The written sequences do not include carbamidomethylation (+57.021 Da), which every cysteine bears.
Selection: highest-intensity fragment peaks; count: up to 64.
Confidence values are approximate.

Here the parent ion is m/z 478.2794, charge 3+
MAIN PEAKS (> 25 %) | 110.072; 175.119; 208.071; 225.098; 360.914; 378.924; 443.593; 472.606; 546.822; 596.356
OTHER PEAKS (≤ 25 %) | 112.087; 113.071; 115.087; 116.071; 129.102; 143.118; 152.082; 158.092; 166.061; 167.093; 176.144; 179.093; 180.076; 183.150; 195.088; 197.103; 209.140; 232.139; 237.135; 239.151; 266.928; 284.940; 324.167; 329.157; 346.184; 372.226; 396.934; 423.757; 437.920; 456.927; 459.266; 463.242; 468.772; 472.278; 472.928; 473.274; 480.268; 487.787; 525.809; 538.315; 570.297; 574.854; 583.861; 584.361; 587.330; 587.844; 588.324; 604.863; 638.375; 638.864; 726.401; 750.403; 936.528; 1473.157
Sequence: SHVRPIRQLNGR, confident
PTMs: none; Theoretical neutral mass: 1431.8171 Da; Error: -0.5 ppm; Neutral mass: 1431.816 Da
Ion assignments: {"110.072": "immonium H", "112.087": "immonium R-NH3", "158.092": "y1-NH3", "175.119": "y1", "197.103": "a2", "209.140": "int. HV-CO", "225.098": "b2", "232.139": "y2", "237.135": "int. HV", "324.167": "b3", "329.157": "y3-NH3", "346.184": "y3", "423.757": "b7++", "459.266": "y4", "463.242": "b4-NH3", "468.772": "y8-NH3++", "472.278": "parent-H2O+++", "472.606": "parent-NH3+++", "480.268": "b4", "487.787": "b8++", "546.822": "y9-NH3++", "570.297": "y5-NH3", "587.330": "y5", "596.356": "y10-NH3++", "726.401": "y6-NH3", "936.528": "y8-NH3"}

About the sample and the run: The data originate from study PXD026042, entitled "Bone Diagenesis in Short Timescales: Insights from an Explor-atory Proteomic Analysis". Taxonomy: Rattus rattus. Conditions of this sample: material: limb bone; extract: acid-insoluble guanidine hydrochloride extract. Peptides were produced with trypsin as the protease. Spectrometer: Q Exactive HF.